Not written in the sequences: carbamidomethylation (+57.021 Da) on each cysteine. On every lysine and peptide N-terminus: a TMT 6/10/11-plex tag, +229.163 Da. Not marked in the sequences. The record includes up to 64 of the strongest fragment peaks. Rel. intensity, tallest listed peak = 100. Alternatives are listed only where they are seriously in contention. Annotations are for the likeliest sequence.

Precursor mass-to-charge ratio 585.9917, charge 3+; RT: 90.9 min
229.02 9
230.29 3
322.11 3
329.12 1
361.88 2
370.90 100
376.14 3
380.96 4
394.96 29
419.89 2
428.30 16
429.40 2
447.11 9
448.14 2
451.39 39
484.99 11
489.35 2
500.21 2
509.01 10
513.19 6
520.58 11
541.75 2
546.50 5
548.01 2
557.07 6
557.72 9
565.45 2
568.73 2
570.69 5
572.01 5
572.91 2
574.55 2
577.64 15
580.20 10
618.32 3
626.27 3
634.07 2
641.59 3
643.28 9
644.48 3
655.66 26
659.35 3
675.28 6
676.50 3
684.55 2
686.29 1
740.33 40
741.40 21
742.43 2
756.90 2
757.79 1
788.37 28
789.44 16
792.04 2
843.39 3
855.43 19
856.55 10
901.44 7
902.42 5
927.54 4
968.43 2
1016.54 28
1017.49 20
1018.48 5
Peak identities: 447.11 y4; 643.28 y6 +PV; 322.11 y6 2+; 740.33 y7 +P; 370.90 y7 2+; 855.43 y8 +D; 428.30 y8 2+; 968.43 y9 +L; 484.99 y9 2+; 618.32 b3 +TTW; 675.28 b4 +G; 788.37 b5 +I; 901.44 b6 +L; 451.39 b6 2+; 1016.54 b7 +D; 509.01 b7 2+; 557.72 b8 2+ +P; 655.66 b10 2+ +PV; 626.27 y6-NH3; 580.20 prec-H2O 3+; 448.14 y4 13C; 741.40 y7 13C; 789.44 b5 13C; 856.55 y8 13C; 902.42 b6 13C; 1017.49 b7 13C
Possible identities:
1. TTWGILDPPVGNTR [99%]
Share of listed intensity explained: 74% | Backbone bonds with an ion: 7 of 13 | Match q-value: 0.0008 | From protein: Serine/threonine-protein phosphatase 6 regulatory subunit 3 (Ppp6r3, Q922D4) | Species: Mus musculus

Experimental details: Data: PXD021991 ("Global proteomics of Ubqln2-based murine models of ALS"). Organisms in this study: Homo sapiens and Mus musculus. Sample conditions: material: hippocampus; tmt channels: Ubqln2 knockout and wild type littermates mixed; method: TMT10-plex SPS-MS3, Orbitrap Fusion; fraction: 1. Peptides were generated by digestion with trypsin. Fragmentation type: CID. MS2 resolution: low (0.5 m/z tolerance).